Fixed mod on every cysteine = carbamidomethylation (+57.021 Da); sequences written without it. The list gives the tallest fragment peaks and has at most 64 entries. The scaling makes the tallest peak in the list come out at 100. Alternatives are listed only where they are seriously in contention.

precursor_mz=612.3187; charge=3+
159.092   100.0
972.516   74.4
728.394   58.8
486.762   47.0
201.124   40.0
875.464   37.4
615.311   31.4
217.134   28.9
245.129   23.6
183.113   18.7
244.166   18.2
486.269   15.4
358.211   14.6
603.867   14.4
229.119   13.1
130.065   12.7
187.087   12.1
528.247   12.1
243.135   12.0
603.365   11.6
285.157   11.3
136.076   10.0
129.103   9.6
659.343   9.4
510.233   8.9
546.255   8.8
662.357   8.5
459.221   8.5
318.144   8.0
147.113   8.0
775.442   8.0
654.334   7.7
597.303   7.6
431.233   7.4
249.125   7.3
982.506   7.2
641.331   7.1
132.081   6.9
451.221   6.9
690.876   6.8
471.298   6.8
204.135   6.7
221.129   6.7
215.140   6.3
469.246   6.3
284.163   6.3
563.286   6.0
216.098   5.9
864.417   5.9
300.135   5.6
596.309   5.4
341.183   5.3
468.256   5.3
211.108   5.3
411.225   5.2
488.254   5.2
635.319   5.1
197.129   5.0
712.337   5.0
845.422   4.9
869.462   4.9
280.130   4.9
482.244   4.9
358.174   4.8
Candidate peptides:
#1 EVFTSLWPFLEQNPK	almost certain
Modified residues: none
Error: +2.3 ppm
From protein: Glutamate dehydrogenase (GPY51_12675, A0A6L9JT33)
Residues: 30-44
Protein's organism: Photorhabdus laumondii
Order not fixed by the main ion series: E1-V2, F3-W7
What each peak is: 129.103 is y1-H2O; 147.113 is y1; 159.092 is immonium W; 201.124 is a2; 211.108 is b2-H2O; 215.140 is LE-CO internal; 217.134 is PF-CO internal; 221.129 is FT-CO internal; 229.119 is b2; 243.135 is LE internal; 244.166 is y2; 245.129 is PF internal; 249.125 is FT internal; 341.183 is y3-NH3; 358.174 is b3-H2O; 358.211 is y3; 459.221 is b4-H2O; 468.256 is y4-H2O; 469.246 is y4-NH3; 486.269 is y4; 486.762 is y8++; 488.254 is TSLW internal; 546.255 is b5-H2O; 597.303 is y5-H2O; 615.311 is y5; 659.343 is b6-H2O; 728.394 is y6; 845.422 is b7-H2O; 875.464 is y7; 972.516 is y8

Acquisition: The sample analysed here came from Photorhabdus laumondii. Proteolysis: trypsin. Mass spectrometer: Q Exactive.